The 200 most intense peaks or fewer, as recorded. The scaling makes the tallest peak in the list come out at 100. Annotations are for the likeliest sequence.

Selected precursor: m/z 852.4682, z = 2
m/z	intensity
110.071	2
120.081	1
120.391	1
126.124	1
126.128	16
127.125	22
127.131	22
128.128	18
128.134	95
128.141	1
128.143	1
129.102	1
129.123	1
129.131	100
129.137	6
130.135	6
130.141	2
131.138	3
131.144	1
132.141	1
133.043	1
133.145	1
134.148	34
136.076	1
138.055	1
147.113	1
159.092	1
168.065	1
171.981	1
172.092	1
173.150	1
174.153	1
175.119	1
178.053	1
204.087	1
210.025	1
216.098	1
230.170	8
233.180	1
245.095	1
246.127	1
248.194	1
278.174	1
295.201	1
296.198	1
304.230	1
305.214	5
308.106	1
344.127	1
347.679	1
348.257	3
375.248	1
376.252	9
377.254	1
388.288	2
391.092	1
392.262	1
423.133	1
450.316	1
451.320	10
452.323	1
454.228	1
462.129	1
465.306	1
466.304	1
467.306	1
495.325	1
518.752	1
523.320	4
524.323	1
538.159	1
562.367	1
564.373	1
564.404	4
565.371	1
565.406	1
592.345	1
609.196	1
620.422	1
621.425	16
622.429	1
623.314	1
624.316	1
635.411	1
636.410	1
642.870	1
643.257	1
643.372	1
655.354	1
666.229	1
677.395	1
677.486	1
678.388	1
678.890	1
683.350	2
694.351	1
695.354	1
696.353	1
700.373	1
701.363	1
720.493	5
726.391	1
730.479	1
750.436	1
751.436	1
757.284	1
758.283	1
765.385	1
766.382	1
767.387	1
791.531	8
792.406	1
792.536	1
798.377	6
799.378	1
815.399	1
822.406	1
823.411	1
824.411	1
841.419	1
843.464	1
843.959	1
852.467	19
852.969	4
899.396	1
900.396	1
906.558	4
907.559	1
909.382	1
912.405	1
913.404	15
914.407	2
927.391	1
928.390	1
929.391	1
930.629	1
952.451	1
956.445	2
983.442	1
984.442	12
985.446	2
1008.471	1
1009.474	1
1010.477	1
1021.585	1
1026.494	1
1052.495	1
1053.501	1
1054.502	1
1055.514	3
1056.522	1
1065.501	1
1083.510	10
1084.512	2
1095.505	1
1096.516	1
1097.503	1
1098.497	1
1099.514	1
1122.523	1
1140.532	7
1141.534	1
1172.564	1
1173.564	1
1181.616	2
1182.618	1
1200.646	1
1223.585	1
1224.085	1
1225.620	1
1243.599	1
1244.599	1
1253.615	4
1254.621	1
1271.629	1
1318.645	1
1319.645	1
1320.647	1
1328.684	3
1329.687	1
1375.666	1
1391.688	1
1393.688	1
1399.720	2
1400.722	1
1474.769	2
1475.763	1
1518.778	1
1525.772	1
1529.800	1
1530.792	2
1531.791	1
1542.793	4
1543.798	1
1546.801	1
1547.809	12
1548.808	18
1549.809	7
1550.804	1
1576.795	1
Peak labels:
y1	451.320
y2	564.404
y3	621.425
y4	720.493
y5	791.531
y6	906.558
y7	1021.585
y8	1181.616
y9	1328.684
b1	376.252
b2	523.320
b3	683.350
b4	798.377
b5	913.404
b6	984.442
b7	1083.510
b8	1140.532
b9	1253.615
b7-18	1065.501
b8-18	1122.523
a1	348.257
a2	495.325
a3	655.354
a6	956.445
a7	1055.514
a9	1225.620
precursor-18(2+)	843.464
precursor(2+)	852.467
internal FC[Carbamidomethyl]	308.106
internal C[Carbamidomethyl]DD	391.092
internal FC[Carbamidomethyl]D	423.133
internal C[Carbamidomethyl]DDA	462.129
internal FC[Carbamidomethyl]DD	538.159
F immonium	120.081
C(cam) immonium	133.043
cleaved tag	305.214
reporter	126.124
reporter	126.128
reporter	127.125
reporter	127.131
reporter	128.128
reporter	128.134
reporter	128.141
reporter	128.143
reporter	129.131
reporter	129.137
reporter	130.135
reporter	130.141
reporter	131.138
reporter	131.144
reporter	132.141
reporter	133.145
reporter	134.148
b1 M+1	377.254
y1 M+1	452.323
b2 M+1	524.323
y2 M+1	565.406
y3 M+1	622.429
y5 M+1	792.536
b4 M+1	799.378
precursor-18(2+) M+1	843.959
precursor(2+) M+1	852.969
y6 M+1	907.559
b5 M+1	914.407
b6 M+1	985.446
a7 M+1	1056.522
b7 M+1	1084.512
b8 M+1	1141.534
y8 M+1	1182.618
b9 M+1	1254.621
y9 M+1	1329.687
Rank 1: [TMTpro]-AFC[Carbamidomethyl]DDAVGLK[TMTpro]
Conf.: very high, 99%
Mods: a TMTpro tag on the N-terminus, carbamidomethylation on C3 and a TMTpro tag on K10
Calculated mass: 1702.9209 Da
Matched intensity: 81%
Cleavages seen: 9 of 9
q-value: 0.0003
Protein: Rap1 GTPase-activating protein 2 (Rap1gap2, Q5SVL6)
Residues: 207-216
Taxon: Mus musculus
Observed mass: 1702.922 Da
Order taken from the database: none

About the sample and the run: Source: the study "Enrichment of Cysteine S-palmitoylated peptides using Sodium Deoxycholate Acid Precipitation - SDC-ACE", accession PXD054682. The study's record names Acyrthosiphon pisum and Mus musculus. The sample: material: tissue membrane protein fraction (pooled TMT mix of six tissues); tmt channels: kidney, heart, brain, liver, brown adipose tissue, white adipose tissue (2 replicates each), tissue mixture; extract: SDC-ACE enriched de-palmitoylated peptides; method: TMTpro labelling, high pH RP fractionation, Orbitrap Exploris 480, HCD; fraction: high pH fraction 05. Protein cleavage by trypsin. Ions fragmented via HCD.